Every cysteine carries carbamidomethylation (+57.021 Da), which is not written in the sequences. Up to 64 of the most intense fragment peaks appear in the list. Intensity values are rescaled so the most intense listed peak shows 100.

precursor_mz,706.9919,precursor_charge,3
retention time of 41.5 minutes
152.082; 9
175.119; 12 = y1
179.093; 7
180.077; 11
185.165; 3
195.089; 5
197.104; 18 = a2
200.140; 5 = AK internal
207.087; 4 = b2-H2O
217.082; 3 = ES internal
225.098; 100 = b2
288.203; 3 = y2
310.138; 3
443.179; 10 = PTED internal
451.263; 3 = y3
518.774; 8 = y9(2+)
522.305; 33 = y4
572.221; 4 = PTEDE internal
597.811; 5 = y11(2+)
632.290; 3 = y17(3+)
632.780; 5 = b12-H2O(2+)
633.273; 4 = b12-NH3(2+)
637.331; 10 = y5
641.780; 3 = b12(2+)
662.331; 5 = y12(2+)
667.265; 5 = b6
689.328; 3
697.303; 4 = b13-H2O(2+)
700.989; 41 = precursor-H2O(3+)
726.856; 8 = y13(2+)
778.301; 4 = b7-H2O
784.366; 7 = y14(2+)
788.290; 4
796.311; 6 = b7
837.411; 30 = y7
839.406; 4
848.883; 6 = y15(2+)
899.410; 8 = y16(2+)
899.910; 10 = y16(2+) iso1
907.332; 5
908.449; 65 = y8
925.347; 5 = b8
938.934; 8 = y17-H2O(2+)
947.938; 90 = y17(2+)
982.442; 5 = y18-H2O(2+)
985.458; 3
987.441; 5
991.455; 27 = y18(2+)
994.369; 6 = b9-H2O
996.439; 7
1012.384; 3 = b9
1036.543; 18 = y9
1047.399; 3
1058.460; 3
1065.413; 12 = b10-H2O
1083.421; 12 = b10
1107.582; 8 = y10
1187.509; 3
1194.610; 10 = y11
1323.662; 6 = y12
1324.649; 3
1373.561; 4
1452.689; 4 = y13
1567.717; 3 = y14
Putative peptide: HSPTEDEESAKAEADAYIR - 0.99
PTMs: none
Error: +1.8 ppm
Explained intensity: 88%
Organism: Homo sapiens
Precursor neutral mass: 2117.954 Da

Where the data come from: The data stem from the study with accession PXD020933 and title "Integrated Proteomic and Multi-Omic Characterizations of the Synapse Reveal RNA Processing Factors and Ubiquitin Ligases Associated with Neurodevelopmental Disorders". The study covers Homo sapiens and Mus musculus. Sample conditions: strain: hiPSC-derived induced neurons; material: induced neurons; time: 3 weeks; extract: postsynaptic density fraction. The proteins underwent trypsin digestion. The fragmentation method was HCD, and the measurements were made on Q Exactive.